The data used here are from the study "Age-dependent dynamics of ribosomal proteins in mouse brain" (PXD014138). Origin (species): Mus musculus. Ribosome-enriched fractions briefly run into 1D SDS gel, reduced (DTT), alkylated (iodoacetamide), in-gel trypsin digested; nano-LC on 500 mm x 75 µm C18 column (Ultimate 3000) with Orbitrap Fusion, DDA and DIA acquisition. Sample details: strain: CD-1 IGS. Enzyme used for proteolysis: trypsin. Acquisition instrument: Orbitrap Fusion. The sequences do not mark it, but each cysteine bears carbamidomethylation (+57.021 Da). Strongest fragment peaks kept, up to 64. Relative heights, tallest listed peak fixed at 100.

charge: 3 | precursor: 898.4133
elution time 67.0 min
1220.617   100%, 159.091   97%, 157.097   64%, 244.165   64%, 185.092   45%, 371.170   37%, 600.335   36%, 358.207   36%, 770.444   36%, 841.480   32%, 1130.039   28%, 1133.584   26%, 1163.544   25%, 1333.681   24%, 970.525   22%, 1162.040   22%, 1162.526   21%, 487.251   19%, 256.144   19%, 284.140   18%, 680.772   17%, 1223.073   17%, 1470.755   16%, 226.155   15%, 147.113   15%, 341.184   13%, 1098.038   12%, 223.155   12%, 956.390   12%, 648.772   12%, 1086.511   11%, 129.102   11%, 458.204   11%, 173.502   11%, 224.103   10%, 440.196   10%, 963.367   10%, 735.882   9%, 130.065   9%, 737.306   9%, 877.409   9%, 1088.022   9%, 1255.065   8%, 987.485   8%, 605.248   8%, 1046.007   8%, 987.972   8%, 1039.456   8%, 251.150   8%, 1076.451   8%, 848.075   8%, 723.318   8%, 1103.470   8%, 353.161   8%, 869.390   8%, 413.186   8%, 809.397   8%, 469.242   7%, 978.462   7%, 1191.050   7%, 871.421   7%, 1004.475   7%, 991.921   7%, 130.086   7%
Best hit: SPWSM(ox)DENLM(ox)HISYEAGILENPK (confident)
PTMs: oxidation on M5 and oxidation on M10
Molecular formula: C117H177N29O40S2
Theoretical neutral mass: 2692.2149 Da
Error: +1.2 ppm
Explained intensity: 81%
Bonds covered: 19 of 22
Peak annotations: y1-H2O (129.102) | y1-NH3 (130.086) | y1 (147.113) | a2 (157.097) | W immonium (159.091) | b2 (185.092) | int(HI-CO) (223.155) | y2-H2O (226.155) | y2 (244.165) | int(HI) (251.150) | int(PW-CO) (256.144) | int(PW) (284.140) | y3-NH3 (341.184) | b3-H2O (353.161) | y3 (358.207) | b3 (371.170) | b4-H2O (440.196) | b4 (458.204) | y4-H2O (469.242) | y4 (487.251) | y5 (600.335) | b5 (605.248) | b11^2 (680.772) | y13^2 (735.882) | b12^2 (737.306) | y7 (770.444) | y14^2 (809.397) | y8 (841.480) | b8 (963.367) | y9 (970.525) | y17-H2O^2 (978.462) | y17^2 (987.485) | b9 (1076.451) | y20-CH4SO^2 (1130.039) | y10 (1133.584) | y20^2 (1162.040) | y11 (1220.617) | y21-CH4SO^2 (1223.073) | y21^2 (1255.065) | y12 (1333.681) | y13 (1470.755)